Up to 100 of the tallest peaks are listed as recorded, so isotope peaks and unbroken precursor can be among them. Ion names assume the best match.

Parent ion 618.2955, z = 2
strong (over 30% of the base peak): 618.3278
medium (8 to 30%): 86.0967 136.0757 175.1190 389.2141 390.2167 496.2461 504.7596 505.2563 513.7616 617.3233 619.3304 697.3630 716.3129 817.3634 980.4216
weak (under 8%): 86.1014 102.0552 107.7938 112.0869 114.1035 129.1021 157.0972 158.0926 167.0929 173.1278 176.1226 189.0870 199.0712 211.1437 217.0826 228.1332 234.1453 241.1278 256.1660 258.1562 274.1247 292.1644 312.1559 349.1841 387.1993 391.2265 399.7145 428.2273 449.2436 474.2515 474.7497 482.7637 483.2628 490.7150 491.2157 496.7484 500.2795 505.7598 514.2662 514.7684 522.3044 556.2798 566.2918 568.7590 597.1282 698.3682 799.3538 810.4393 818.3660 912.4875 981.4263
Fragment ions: 234.1453 = y2, 428.2273 = y3, 556.2798 = y5, 716.3129 = y6, 817.3634 = y7, 980.4216 = y8, 490.7150 = y8 2+, 568.7590 = y10 2+, 157.0972 = b2, 256.1660 = b3, 799.3538 = y7-H2O, 129.1021 = a2, 136.0757 = Imm-Y, 818.3660 = y7 isotope, 981.4263 = y8 isotope
Best match: VGVYTC(+57.02)GAH(+57.02)SK
Conf.: fairly confident, 90%
Close rivals: none
Modified residues: carbamidomethylation on C6 and carbamidomethylation on H9 | Chemical formula: C52H82N16O17S | Matched intensity: 16% | Backbone bonds with an ion: 8 of 10 | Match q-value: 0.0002 | Protein: Cytosol aminopeptidase (pepA, O25294) | Position in protein: 91-101

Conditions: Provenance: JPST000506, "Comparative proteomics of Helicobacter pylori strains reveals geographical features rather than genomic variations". Experimental condition: organism: Helicobacter pylori. enzyme=trypsin.